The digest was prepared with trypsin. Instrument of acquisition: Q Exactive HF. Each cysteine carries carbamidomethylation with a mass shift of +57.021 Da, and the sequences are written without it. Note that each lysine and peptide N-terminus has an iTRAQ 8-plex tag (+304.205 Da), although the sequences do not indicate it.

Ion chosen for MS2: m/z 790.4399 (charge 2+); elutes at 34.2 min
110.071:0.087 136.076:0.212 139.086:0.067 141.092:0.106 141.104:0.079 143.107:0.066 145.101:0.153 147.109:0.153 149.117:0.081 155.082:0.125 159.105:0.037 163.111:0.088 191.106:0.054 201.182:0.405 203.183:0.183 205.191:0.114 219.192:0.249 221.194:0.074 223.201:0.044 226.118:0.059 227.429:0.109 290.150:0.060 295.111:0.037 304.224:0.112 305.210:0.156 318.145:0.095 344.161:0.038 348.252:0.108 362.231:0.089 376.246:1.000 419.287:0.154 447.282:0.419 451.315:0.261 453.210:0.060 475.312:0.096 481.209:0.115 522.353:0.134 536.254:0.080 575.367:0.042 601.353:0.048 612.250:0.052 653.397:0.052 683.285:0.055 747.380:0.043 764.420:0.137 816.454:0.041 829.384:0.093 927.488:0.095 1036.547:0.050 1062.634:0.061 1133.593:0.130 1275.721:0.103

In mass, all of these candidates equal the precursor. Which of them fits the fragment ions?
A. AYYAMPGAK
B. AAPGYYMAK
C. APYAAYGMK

(B)
How many b and y ions match? 3 for A, 11 for B and 2 for C.

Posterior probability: 0.99
Labelled peaks: y1 = 451.315; y2 = 522.353; y3 = 653.397; y4 = 816.454; y6 = 1036.547; y7 = 1133.593; b1 = 376.246; b2 = 447.282; b4 = 601.353; b5 = 764.420; b6 = 927.488; a1 = 348.252; a2 = 419.287; internal PG = 155.082; internal APG = 226.118; internal YM = 295.111; internal PGY = 318.145; internal PGYY = 481.209; internal PGYYMA = 683.285; imm. Y = 136.076; cleaved tag = 305.210